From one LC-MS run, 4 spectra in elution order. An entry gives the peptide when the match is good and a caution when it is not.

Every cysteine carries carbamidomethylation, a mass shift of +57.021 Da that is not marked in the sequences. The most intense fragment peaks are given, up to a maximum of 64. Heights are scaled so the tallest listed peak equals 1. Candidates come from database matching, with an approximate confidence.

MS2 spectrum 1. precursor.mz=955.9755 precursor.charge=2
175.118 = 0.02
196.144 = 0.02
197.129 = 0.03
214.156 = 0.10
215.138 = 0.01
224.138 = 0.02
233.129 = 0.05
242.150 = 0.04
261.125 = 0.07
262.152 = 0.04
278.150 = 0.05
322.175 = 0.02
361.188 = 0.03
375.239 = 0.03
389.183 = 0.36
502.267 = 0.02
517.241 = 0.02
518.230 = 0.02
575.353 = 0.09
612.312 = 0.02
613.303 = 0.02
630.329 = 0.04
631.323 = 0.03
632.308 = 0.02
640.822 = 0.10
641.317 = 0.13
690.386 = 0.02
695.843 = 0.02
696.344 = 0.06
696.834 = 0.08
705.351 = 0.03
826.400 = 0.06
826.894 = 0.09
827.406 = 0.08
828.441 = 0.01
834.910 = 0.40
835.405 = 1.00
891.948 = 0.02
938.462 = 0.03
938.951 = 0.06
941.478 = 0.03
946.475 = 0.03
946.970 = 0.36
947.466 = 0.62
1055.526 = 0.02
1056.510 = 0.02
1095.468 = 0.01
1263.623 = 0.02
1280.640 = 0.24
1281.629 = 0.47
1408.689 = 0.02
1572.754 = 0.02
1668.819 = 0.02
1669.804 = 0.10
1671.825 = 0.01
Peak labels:
mz,ion
835.405,y14^2
947.466,precursor-17^2
1281.629,y11
946.970,precursor-18^2
389.183,internal-PYQ
641.317,y11^2
1669.804,y14
214.156,a2
826.894,y14-17^2
575.353,y5
696.834,y12-17^2
261.125,internal-PY
696.344,y12-18^2
826.400,y14-18^2
233.129,internal-PY-28
242.150,b2
630.329,b5
262.152,y2
705.351,y12^2
375.239,y3
941.478,y8
690.386,y6
1056.510,y9
891.948,y15^2
612.312,b5-18
502.267,b4
1263.623,y11-18
322.175,b3-17
224.138,b2-18
632.308,y11-18^2
175.118,y1
613.303,b5-17
517.241,internal-YQPQ
1572.754,y13
Peptide candidates: {"QIPYQPQN[+0.9840]NHDSLLSR": "50%", "QIPYQPQ[+0.9840]NNHDSLLSR": "40%"}

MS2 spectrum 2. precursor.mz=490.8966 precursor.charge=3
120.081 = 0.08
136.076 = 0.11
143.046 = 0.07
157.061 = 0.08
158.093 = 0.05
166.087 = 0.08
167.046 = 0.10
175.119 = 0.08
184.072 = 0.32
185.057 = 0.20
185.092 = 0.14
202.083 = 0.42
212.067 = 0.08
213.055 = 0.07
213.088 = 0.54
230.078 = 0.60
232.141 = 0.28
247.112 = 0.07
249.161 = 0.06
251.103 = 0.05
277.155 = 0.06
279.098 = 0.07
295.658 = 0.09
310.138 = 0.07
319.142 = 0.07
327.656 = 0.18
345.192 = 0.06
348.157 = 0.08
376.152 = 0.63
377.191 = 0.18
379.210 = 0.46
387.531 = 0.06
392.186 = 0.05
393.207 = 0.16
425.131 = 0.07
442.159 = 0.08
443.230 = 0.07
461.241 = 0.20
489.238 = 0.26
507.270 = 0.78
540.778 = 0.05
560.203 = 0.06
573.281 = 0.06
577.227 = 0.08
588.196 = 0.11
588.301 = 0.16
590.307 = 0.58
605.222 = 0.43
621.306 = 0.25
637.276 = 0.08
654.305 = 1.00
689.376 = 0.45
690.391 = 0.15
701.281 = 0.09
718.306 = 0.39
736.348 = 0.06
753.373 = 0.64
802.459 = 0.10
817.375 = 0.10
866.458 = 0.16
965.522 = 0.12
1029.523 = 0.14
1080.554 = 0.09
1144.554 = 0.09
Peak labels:
mz,ion
654.305,y5
507.270,y4
753.373,y6
376.152,internal-PDY
230.078,b2
590.307,y5-64
213.088,internal-DP
379.210,y3
689.376,y6-64
605.222,b5
202.083,a2
718.306,b6
232.141,y2
489.238,internal-PDYI
621.306,y10^2
327.656,y5^2
377.191,y6^2
588.301,internal-PDYIV
866.458,y7
1029.523,y8
185.092,internal-DP-28
965.522,y8-64
588.196,b5-17
136.076,Y immonium
802.459,y7-64
817.375,b7
701.281,b6-17
295.658,y5-64^2
1144.554,y9
1080.554,y9-64
175.119,y1
577.227,a5
442.159,b4
637.276,y5-17
120.081,F immonium
212.067,b2-18
425.131,b4-17
247.112,internal-VM[+15.9949]
319.142,y5-17^2
279.098,internal-DY
345.192,y6-64^2
736.348,y6-17
277.155,internal-YI
249.161,internal-YI-28
251.103,internal-DY-28
158.093,y1-17
392.186,internal-DYI
Peptide candidates: {"NDPDYIVM[+15.9949]QFGR": "99%"}
Precursor mass error: +4.8 ppm
Explained intensity: 85%

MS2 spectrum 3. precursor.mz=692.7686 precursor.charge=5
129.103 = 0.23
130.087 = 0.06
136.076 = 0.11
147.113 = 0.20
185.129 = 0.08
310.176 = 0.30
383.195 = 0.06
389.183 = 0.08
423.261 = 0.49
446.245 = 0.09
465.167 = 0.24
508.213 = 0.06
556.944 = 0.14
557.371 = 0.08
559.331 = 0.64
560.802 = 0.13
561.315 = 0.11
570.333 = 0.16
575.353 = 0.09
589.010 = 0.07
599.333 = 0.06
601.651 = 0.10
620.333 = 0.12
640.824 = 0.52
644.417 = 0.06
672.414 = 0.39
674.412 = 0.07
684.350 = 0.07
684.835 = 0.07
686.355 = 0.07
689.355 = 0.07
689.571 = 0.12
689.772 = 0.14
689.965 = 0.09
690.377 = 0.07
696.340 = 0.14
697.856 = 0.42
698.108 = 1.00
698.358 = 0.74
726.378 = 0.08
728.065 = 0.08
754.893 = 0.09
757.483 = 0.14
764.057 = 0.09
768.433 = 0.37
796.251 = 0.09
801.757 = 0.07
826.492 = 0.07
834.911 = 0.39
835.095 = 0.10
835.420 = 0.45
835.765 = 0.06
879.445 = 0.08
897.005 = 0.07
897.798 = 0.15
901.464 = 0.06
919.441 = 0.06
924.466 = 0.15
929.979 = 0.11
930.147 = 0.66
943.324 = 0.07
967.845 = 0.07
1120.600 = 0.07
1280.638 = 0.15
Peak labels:
mz,ion
930.147,y24^3
559.331,b5
640.824,y11^2
834.911,y14^2
672.414,b6
924.466,y8-17
897.798,y23^3
1280.638,y11
556.944,y14^3
696.340,y12-17^2
136.076,Y immonium
835.095,y21^3
446.245,b4
575.353,y5
389.183,internal-PYQ
689.355,precursor-17^5
690.377,y6
967.845,y25^3
826.492,b8
644.417,a6
Peptide candidates: {"KMSVIIPGMTLNHKQIPYQPQNNHDSLLSR": "90%"}
Precursor mass error: +4.4 ppm
Explained intensity: 36%

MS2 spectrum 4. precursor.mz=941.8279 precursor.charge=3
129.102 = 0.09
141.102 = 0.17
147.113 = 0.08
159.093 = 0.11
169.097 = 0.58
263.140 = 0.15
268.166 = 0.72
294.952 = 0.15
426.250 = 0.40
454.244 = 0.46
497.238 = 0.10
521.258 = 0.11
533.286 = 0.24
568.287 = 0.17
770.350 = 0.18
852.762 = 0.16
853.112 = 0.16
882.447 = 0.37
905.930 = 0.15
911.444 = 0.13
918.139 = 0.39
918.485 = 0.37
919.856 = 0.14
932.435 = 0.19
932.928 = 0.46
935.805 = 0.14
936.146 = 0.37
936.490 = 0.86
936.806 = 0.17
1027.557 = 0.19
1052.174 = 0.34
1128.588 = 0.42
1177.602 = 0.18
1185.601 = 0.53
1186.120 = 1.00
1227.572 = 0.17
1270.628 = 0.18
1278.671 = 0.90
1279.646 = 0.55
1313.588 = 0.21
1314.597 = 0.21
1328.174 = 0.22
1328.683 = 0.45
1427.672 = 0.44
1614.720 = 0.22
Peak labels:
mz,ion
1278.671,y22^2
268.166,b3
169.097,b2
1185.601,y21^2
454.244,b4
1328.683,y23^2 M+1
1128.588,y20^2
426.250,a4
918.139,y24^3
936.146,precursor-17^3
1328.174,y23^2
1027.557,y18^2
770.350,b7
568.287,b5
141.102,a2
935.805,precursor-18^3
159.093,W immonium
129.102,y1-18
147.113,y1
Peptide candidates: {"APVWNSDTQSYVLNFRGRVTQASVK": "90%"}
Precursor mass error: +5.5 ppm
Explained intensity: 47%

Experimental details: The sample is from Homo sapiens. The proteins had been digested by trypsin. Fragmentation was carried out by HCD.